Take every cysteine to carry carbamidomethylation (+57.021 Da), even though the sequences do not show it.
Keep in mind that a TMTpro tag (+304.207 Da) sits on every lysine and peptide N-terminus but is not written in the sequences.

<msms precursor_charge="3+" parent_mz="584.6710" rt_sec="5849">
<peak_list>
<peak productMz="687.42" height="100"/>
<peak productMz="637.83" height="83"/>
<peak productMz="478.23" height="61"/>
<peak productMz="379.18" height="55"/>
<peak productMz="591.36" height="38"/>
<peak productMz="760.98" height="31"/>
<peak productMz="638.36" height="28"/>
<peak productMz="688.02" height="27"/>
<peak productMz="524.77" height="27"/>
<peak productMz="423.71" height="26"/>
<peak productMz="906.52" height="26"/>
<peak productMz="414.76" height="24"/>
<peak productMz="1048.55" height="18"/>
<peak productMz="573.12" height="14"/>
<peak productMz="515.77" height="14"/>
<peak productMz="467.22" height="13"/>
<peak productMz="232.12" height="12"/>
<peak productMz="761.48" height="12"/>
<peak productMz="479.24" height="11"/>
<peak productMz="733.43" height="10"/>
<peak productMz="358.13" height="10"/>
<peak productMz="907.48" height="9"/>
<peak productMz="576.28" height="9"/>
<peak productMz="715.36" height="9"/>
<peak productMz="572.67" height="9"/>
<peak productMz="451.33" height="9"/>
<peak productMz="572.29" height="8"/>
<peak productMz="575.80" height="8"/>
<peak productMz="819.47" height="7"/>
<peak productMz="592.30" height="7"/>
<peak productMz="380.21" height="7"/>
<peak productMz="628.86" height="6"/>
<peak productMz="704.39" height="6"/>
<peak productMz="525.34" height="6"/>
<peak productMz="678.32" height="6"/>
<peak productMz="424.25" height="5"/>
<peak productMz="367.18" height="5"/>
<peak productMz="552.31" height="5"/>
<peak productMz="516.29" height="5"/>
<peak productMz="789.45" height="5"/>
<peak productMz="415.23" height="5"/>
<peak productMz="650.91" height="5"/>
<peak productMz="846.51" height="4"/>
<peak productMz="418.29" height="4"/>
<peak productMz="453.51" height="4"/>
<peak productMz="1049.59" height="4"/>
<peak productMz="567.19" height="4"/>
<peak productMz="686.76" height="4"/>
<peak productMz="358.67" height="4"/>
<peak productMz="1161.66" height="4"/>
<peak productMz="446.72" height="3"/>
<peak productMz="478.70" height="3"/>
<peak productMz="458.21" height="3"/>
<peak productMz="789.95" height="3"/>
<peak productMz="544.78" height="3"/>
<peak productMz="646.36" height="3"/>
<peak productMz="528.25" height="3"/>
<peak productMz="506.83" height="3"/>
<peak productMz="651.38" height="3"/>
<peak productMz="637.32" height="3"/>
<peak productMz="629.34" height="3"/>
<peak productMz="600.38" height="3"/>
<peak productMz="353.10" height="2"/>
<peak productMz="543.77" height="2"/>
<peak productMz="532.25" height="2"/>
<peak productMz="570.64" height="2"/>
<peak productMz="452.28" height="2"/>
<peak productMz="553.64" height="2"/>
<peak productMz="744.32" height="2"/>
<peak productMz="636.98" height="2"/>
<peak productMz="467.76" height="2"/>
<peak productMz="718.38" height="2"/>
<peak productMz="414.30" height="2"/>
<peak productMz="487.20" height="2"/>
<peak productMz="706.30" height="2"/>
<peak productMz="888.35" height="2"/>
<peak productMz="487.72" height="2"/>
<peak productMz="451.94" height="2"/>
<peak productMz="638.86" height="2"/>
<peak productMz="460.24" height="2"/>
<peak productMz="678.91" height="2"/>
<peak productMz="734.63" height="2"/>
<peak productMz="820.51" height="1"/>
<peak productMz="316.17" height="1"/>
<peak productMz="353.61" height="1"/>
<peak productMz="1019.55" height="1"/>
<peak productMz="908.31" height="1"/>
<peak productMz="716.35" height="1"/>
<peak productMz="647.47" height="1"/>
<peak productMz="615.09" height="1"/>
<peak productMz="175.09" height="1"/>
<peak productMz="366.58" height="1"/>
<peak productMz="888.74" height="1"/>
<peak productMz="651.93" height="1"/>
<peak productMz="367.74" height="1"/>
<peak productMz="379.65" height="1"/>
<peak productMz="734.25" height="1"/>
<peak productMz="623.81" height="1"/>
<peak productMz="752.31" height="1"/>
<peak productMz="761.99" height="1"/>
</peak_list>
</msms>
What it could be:
  LGGNSLSDLLVFGR, probability 99%
Modifications: only the fixed ones
Calculated mass: 1750.9902 Da
Error: +0.5 ppm
Intensity explained: 66%
Precursor neutral mass: 1750.991 Da
Residues the ladder does not order: none
Peak labels: 687.42 = b11(2+) | 637.83 = b10(2+) | 478.23 = y4 | 379.18 = y3 | 591.36 = y5 | 760.98 = b12(2+) | 524.77 = b8(2+) | 423.71 = b6(2+) | 906.52 = y8 | 1048.55 = b8 | 515.77 = b8-H2O(2+) | 467.22 = b7(2+) | 232.12 = y2 | 733.43 = b5 | 907.48 = y8 iso1 | 715.36 = b5-H2O | 572.29 = b9-H2O(2+) | 819.47 = y7 | 592.30 = y5 iso1 | 628.86 = b10-H2O(2+) | 704.39 = y6 | 789.45 = b13(2+) | 846.51 = b6 | 418.29 = b1 | 1049.59 = b8 iso1 | 1161.66 = b9 | 646.36 = b4 | 532.25 = b3 | 820.51 = y7 iso1 | 1019.55 = y9 | 716.35 = b5-H2O iso1 | 647.47 = b4 iso1 | 734.25 = b5 iso1

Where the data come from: The biological material was derived from Streptomyces formicae. The sample: material: whole-cell biomass; medium: SFM agar; time: 5 days growth. Proteolytic enzyme: trypsin. The fragmentation method was CID, and the measurements were made on Orbitrap Eclipse. The fragment scans are low resolution (about ±0.5 m/z).